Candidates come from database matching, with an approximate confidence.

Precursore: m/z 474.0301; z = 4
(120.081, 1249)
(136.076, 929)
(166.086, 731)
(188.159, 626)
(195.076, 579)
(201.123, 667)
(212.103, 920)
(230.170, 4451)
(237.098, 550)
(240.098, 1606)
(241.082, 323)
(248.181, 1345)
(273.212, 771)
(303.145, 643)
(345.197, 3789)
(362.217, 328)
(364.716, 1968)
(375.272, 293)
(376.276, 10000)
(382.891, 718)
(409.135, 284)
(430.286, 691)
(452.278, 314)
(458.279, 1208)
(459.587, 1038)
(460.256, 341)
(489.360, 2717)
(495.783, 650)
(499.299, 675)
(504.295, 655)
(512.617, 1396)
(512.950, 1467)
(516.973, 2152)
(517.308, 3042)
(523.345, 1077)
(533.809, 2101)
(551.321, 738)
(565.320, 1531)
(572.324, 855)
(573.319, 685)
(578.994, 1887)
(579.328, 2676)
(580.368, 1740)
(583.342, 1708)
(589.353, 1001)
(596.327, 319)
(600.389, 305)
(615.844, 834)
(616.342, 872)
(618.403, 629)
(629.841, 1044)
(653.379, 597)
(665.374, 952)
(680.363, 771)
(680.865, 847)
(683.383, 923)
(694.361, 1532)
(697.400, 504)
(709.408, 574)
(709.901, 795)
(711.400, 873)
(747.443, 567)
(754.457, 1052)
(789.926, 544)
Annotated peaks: y1 +K[TMT6plex] 376.276, y2 +L 489.360, y3 +E 618.403, y4 +E 747.443, y5(2+) +R 452.278, y6(2+) +Y 533.809, y7(2+) +V 583.342, y10(3+) +INR 516.973, b1 +[TMT6plex]-D 345.197, b2 +I 458.279, b3 +N 572.324, b4(2+) +R 364.716, b6(2+) +VY 495.783, b7(3+) +R 382.891, y3-H2O 600.389, y9-H2O(2+) 709.408, y9-NH3(2+) 709.901, b4-NH3 711.400, b7-NH3(2+) 565.320, b8-NH3(2+) 629.841, b9-NH3(2+) 694.361, a2 430.286, imm(Y) 136.076, cleaved tag 230.170, y10(3+) isotope 517.308
Proposed sequence: [TMT6plex]-DINRVYREELK[TMT6plex]
How sure: 99%
Chemical formula: C78[13C]8H143N21[15N]2O24
Precursor error: +1.5 ppm
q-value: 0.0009
From protein: Annexin A1 (ANXA1, P04083)
Taxon: Homo sapiens
Precursor neutral mass: 1892.091 Da
Residues whose order the peaks leave open: none

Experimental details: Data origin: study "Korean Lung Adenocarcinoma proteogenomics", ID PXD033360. The sample was obtained from Homo sapiens. Sample details: material: lung tissue; clinical group: never-smoker lung adenocarcinoma without EGFR or ALK alteration; extract: tryptic peptides, high-pH reversed-phase fraction, global proteome; fraction: 17. For digestion, trypsin was used. Run on Q Exactive, fragmented with HCD.